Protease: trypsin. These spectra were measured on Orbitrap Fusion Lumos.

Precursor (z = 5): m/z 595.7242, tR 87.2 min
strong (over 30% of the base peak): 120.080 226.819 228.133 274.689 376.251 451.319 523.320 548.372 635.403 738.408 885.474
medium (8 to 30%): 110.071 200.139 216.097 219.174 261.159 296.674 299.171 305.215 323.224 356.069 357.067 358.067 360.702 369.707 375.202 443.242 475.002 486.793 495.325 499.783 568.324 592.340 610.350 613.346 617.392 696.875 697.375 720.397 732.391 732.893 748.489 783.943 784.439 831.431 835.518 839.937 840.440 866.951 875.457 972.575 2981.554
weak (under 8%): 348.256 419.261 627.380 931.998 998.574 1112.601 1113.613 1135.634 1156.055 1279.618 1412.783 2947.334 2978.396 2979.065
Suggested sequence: [TMTpro]-AFSQFLNLANTAEQYHSISPK[TMTpro]
Probability correct: 0.99
PTMs: a TMTpro tag on the N-terminus and a TMTpro tag on K21
Calculated mass: 2973.5846 Da
Backbone bonds with an ion: 17 of 20
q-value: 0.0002
Observed mass: 2973.585 Da
What each peak is:
- 548.372: y2
- 738.408: b4
- 376.251: b1
- 120.080: immonium F
- 523.320: b2
- 451.319: y1
- 635.403: y3
- 274.689: y2(2+)
- 885.474: b5
- 228.133: int LN
- 592.340: b3-H2O
- 835.518: y5
- 610.350: b3
- 200.139: int LN-CO
- 748.489: y4
- 486.793: y6(2+)
- 697.375: y16(3+)
- 110.071: immonium H
- 875.457: y13(2+)
- 696.875: y9(2+)
- 972.575: y6
- 840.440: y12(2+) 13C
- 216.097: int SQ
- 305.215: cleaved tag
- 732.893: y10(2+) 13C
- 839.937: y12(2+)
- 375.202: int FLN
- 261.159: int FL
- 831.431: y12-NH3(2+)
- 720.397: b4-H2O
- 568.324: y7(2+)
- 732.391: y10(2+)
- 866.951: y13-NH3(2+)
- 299.171: int NLA
- 617.392: y3-H2O
- 495.325: a2
- 348.256: a1
- 1113.613: b7 13C
- 1112.601: b7
- 1135.634: y7
- 931.998: y14(2+)